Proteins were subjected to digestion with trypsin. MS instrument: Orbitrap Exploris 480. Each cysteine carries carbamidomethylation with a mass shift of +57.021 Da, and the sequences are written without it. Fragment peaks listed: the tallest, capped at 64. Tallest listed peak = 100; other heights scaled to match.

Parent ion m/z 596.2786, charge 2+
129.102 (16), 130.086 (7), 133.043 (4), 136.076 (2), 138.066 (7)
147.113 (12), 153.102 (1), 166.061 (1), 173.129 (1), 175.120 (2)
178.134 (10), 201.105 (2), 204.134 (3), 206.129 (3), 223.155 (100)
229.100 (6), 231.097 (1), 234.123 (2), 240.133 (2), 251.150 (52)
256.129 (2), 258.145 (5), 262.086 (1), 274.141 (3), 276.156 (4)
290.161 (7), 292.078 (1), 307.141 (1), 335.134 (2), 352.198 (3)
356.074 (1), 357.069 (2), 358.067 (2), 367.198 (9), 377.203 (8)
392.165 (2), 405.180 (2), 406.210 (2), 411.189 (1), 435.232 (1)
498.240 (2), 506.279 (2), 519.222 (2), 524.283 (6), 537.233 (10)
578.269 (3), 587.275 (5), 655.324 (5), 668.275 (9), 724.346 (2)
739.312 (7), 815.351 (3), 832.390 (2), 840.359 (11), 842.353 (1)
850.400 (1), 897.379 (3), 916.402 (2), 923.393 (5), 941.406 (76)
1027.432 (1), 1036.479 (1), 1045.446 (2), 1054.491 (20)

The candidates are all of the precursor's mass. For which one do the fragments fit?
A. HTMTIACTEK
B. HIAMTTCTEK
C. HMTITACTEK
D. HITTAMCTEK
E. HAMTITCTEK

D, namely HITTAMCTEK. Number of matched b and y ions: 9 for A, 11 for B, 9 for C, 16 for D and 9 for E.

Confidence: high, 99%
Fragment matches: y1-H2O 129.10 | y1-NH3 130.09 | immonium C(cam) 133.04 | y1 147.11 | a2 223.16 | TE internal 231.10 | b2 251.15 | TTA-H2O internal 256.13 | y2-H2O 258.15 | CT internal 262.09 | TTA internal 274.14 | y2 276.16 | MC internal 292.08 | b3 352.20 | y3 377.20 | TTAM internal 405.18 | b4-H2O 435.23 | y4-H2O 519.22 | b5 524.28 | y4 537.23 | precursor-H2O++ 587.28 | b6 655.32 | y5 668.28 | y6 739.31 | b7 815.35 | y7 840.36 | b8 916.40 | y8-H2O 923.39 | y8 941.41 | b9-H2O 1027.43 | y9-H2O 1036.48 | b9 1045.45 | y9 1054.49